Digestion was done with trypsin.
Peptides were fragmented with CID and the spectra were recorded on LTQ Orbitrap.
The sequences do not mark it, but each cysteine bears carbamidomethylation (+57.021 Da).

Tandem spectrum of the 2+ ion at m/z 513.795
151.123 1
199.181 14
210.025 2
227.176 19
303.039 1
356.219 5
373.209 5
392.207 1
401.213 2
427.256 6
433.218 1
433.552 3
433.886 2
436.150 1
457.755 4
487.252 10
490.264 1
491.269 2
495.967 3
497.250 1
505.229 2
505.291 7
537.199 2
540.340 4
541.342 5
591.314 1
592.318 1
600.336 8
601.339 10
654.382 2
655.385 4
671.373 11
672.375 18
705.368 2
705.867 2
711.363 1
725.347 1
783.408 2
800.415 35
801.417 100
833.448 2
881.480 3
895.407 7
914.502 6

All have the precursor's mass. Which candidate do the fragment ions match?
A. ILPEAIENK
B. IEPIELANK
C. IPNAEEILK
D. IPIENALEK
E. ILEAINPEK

Candidate E: ILEAINPEK. Series b and y, matched ions: 2 for A, 0 for B, 0 for C, 0 for D and 10 for E.

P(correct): 0.99
Fragment ions: 373.209 is y3, 487.252 is y4, 600.336 is y5, 671.373 is y6, 800.415 is y7, 227.176 is b2, 356.219 is b3, 427.256 is b4, 540.340 is b5, 654.382 is b6, 199.181 is a2